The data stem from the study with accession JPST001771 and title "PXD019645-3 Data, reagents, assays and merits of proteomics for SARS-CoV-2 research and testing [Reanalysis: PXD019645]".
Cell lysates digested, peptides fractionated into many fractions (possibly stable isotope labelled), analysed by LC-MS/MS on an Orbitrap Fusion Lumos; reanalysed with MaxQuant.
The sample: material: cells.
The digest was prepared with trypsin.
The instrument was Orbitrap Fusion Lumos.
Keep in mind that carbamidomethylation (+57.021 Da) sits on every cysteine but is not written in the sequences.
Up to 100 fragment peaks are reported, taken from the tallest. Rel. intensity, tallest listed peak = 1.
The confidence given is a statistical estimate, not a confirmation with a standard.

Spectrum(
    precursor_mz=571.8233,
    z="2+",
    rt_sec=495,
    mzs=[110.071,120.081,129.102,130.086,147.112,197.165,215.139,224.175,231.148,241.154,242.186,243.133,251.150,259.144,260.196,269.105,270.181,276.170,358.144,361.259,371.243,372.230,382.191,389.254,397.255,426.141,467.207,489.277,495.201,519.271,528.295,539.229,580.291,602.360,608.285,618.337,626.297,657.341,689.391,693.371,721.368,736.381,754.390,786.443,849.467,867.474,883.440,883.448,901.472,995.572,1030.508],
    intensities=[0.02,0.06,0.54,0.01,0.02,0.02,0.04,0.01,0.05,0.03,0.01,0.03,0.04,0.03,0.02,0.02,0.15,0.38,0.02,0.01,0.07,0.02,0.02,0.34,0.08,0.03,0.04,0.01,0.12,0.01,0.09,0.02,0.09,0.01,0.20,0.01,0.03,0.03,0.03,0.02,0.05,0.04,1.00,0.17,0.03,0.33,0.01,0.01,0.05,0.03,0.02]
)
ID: FKIPEMHLK, probability 99%
PTMs: none
Chemical formula: C54H87N13O12S
Monoisotopic mass: 1141.6318 Da
Matched intensity: 79%
Bonds covered: 8 of 8
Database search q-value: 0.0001
Observed mass: 1141.632 Da
Stretches of unproven order: none
What each peak is: 110.071 -> imm H | 120.081 -> imm F | 129.102 -> y1-H2O | 130.086 -> y1-NH3 | 147.112 -> y1 | 242.186 -> y2-H2O | 251.150 -> int(HL) | 259.144 -> b2-NH3 | 260.196 -> y2 | 269.105 -> int(MH) | 276.170 -> b2 | 358.144 -> int(PEM) | 361.259 -> a3 | 371.243 -> b3-H2O | 372.230 -> b3-NH3 | 382.191 -> int(MHL) | 389.254 -> b3 | 397.255 -> y3 | 495.201 -> int(PEMH) | 528.295 -> y4 | 608.285 -> int(PEMHL) | 657.341 -> y5 | 736.381 -> y6-H2O | 754.390 -> y6 | 849.467 -> y7-H2O | 867.474 -> y7 | 883.448 -> b7 | 995.572 -> y8